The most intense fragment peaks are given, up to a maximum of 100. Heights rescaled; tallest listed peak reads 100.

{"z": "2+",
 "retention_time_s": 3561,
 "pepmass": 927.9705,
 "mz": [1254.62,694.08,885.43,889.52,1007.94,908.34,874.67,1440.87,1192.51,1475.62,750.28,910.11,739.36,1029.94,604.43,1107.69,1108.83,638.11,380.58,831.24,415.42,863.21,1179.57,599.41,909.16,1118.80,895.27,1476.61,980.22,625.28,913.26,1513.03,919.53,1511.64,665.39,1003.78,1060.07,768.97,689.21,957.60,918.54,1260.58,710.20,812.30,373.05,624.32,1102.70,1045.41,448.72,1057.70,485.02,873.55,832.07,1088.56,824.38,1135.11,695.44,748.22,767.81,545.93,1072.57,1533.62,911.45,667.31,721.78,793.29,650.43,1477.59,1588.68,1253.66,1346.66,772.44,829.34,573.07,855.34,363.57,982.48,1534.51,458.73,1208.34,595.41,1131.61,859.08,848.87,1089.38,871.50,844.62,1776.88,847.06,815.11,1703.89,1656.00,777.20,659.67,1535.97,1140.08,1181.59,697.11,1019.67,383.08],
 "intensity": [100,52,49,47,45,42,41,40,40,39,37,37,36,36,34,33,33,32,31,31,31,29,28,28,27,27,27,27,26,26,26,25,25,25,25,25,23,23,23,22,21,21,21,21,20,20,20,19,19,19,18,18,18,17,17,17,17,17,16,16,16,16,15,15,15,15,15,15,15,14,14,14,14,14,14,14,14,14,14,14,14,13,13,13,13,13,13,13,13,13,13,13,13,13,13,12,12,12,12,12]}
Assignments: 380.58: y3, 638.11: y5, 739.36: y6, 873.55: y7, 1107.69: y9, 1254.62: y10, 1440.87: y11, 1511.64: y12, 415.42: b4, 748.22: b6, 895.27: b7, 982.48: b8, 1346.66: b11, 1475.62: b12, 1588.68: b13, 1476.61: b12 iso1
Suggested sequence: DVEAWFFSK(+6)TEELNK(+6) (99%)
Modifications: a heavy SILAC label on K9 and a heavy SILAC label on K15; Precursor error: +1.4 ppm; Cleavages seen: 11 of 14; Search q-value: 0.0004; Observed mass: 1853.926 Da; Residues the ladder does not order: D1-E3, N14-K15

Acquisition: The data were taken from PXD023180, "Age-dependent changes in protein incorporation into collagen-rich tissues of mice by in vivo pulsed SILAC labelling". The sample derives from Mus musculus. The sample: treatment: pulsed SILAC heavy lysine diet. Proteolytic enzyme: trypsin. The technique used to fragment the peptides was CID. Fragment m/z values are accurate only to about 0.5.